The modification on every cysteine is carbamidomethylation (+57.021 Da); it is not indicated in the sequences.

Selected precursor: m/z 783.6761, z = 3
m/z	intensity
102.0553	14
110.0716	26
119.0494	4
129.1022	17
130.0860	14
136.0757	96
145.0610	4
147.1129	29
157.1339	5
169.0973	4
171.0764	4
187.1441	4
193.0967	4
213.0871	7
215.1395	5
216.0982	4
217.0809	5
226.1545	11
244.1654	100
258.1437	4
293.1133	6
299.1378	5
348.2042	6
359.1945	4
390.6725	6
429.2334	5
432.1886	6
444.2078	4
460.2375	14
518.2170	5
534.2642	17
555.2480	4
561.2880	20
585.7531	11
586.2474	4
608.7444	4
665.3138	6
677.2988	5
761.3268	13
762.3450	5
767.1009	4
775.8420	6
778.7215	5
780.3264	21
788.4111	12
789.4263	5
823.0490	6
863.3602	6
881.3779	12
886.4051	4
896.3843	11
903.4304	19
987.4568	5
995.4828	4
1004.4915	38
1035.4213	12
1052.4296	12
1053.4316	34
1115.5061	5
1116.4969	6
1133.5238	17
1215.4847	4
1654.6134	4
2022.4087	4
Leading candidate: PLHADMDTN[Deamidated]GYETDNLTTDPK, high, 99%
Modifications: deamidation on N9
Protein match: Mesoderm induction early response protein 1 (MIER1, Q8N108)
Protein positions: 436-456
Species: Homo sapiens
Measured neutral mass: 2348.006 Da
Labelled peaks:
102.06 → immonium E
110.07 → immonium H
129.10 → y1-H2O+
130.09 → y1-NH3+
136.08 → immonium Y
147.11 → y1+
187.14 → LT-CO internal
213.09 → DP internal
215.14 → LT internal
217.08 → DT internal
226.15 → y2-H2O+
244.17 → y2+
293.11 → YE internal
348.20 → b3+
359.19 → y3+
390.67 → b7++
432.19 → b8-H2O++
444.21 → TDNL internal
460.24 → y4+
518.22 → b10-H2O++
534.26 → b5+
561.29 → y5+
608.74 → b11++
665.31 → b6+
677.30 → y12++
780.33 → b7+
788.41 → y7+
863.36 → b8-H2O+
881.38 → b8+
886.41 → y8-NH3+
903.43 → y8+
987.46 → y9-NH3+
1004.49 → y9+
1035.42 → b10-H2O+
1053.43 → b10+
1115.51 → y10-H2O+
1116.50 → y10-NH3+
1133.52 → y10+

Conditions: Sample species: Homo sapiens. Sample conditions: method: Q Exactive, LC-MS/MS. The peptides come from proteins digested with trypsin. Tandem mass spectra were obtained by HCD.